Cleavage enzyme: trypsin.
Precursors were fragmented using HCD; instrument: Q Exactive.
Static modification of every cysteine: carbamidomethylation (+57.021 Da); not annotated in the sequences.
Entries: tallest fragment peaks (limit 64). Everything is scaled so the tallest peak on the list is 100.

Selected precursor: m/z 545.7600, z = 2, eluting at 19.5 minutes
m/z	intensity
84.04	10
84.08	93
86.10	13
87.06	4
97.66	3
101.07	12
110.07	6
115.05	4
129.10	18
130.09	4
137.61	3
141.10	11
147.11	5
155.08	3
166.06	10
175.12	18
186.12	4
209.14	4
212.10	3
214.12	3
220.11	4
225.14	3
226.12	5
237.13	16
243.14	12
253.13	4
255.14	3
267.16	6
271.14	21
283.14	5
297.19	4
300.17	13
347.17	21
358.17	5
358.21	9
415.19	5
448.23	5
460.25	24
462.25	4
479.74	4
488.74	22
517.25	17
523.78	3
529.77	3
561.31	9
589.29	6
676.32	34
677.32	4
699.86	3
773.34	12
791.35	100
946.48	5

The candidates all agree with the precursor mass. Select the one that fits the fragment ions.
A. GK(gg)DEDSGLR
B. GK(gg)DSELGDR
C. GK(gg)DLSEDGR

Best fit: B

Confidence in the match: 99%
Marked peaks:
175.12	y1
347.17	y3
460.25	y4
589.29	y5
676.32	y6
791.35	y7
517.25	y8 2+
300.17	b2
415.19	b3
773.34	y7-H2O
283.14	b2-NH3
358.17	internal K(gg)D
84.04	imm. E-H2O
86.10	imm. L/I